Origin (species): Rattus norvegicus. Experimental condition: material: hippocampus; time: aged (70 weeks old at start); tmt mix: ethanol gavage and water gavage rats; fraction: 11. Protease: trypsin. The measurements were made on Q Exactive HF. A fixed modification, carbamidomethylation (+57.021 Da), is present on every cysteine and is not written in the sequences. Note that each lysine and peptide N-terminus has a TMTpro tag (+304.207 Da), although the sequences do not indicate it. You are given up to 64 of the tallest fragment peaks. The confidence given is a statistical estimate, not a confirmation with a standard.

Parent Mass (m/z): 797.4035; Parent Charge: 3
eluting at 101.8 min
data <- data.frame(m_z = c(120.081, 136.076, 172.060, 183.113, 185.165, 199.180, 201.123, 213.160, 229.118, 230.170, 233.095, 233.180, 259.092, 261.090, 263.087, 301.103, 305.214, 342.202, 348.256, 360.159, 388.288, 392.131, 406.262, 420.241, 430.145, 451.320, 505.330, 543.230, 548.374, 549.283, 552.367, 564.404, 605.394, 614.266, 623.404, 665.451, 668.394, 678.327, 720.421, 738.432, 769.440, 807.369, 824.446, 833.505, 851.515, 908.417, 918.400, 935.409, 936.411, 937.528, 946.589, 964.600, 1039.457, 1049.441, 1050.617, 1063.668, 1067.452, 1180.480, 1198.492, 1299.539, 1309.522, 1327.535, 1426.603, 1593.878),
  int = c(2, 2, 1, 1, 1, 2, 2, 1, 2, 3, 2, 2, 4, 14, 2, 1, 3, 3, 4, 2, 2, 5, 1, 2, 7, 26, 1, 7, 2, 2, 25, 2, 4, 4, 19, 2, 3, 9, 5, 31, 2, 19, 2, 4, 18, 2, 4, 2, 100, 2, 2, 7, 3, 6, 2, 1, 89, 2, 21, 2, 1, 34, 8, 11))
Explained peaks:
936.411	b_5
1067.452	b_6
1327.535	b_8
738.432	y_4
451.320	y_1
552.367	y_2
1198.492	b_7
807.369	b_4
623.404	y_3
851.515	y_5
261.090	int. EM
678.327	b_3
1426.603	b_9
964.600	y_6
1049.441	b_6-H2O
720.421	y_4-H2O
392.131	int. EMM
259.092	int. EE
605.394	y_3-H2O
918.400	b_5-H2O
833.505	y_5-H2O
305.214	whole tag
342.202	int. EVL
1039.457	a_6
549.283	b_2
229.118	int. EV
908.417	a_5
420.241	b_1
946.589	y_6-H2O
263.087	int. MM
201.123	int. EV-CO
360.159	int. MEV
1180.480	b_7-H2O
233.095	int. EM-CO
1299.539	a_8
213.160	int. VL
1063.668	y_7
185.165	int. VL-CO
1309.522	b_8-H2O
First choice: DEEEEMMEVLLDATK (confidence 0.99)
Molecular formula: C89[13C]14H170N18[15N]4O37S2 | Error: -0.1 ppm | Explained intensity: 88% | Cleavages seen: 14 of 14 | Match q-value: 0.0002 | Protein match: Tenascin-R (Tnr, Q05546) | Species: Rattus norvegicus | Measured neutral mass: 2389.189 Da | Order taken from the database: none